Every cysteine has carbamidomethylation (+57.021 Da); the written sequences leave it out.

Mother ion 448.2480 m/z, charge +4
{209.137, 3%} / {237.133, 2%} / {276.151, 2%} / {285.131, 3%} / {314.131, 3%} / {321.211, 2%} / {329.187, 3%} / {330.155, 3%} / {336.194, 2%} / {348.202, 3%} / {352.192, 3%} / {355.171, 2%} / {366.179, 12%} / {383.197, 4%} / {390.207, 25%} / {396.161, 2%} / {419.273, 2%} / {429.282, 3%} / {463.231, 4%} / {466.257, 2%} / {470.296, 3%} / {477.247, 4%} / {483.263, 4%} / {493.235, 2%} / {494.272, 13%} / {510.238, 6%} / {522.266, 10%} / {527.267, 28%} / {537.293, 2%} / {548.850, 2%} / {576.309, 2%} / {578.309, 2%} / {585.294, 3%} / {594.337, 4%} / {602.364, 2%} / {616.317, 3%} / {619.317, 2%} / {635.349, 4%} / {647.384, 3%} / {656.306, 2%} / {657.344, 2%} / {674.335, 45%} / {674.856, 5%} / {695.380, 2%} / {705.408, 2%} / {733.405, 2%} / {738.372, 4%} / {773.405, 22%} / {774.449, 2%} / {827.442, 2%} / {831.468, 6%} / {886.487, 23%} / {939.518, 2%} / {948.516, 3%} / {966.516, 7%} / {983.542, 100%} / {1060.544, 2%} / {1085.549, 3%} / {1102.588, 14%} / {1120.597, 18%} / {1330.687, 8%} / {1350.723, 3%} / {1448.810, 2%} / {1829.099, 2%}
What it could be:
1. ATLGVEVHPLVFHTNR	99%
Modifications: none; Calculated mass: 1788.9635 Da; Bonds covered: 9 of 15; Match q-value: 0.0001; From protein: GTP-binding nuclear protein Ran (Ran, P62827); Neutral mass: 1788.963 Da; Specificity: one end was not made by the enzyme; Order not shown by the fragments: A1-G4, E6-V7, T14-R16
Fragment assignments:
* 983.542 = y8
* 674.335 = y5
* 527.267 = y4
* 390.207 = y3
* 886.487 = y7
* 773.405 = y6
* 1120.597 = y9
* 1102.588 = y9-18
* 366.179 = EVH internal
* 1330.687 = y11-18
* 966.516 = y8-17
* 510.238 = y4-17
* 674.856 = y11^2
* 483.263 = y12^3
* 594.337 = PLVFH internal
* 463.231 = EVHP internal
* 348.202 = HPL internal
* 209.137 = VH-28 internal
* 285.131 = FH internal
* 237.133 = VH internal

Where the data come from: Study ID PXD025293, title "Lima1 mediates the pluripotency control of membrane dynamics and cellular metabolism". This one is from Mus musculus. Sample details: treatment: proximity-dependent biotinylation of Lima1 interactors; extract: anti-biotin antibody enrichment of biotinylated peptides. Digested with trypsin. Run on timsTOF Pro. Peaks come from MaxQuant's processed lists, in which most multiply charged fragments are given as 1+.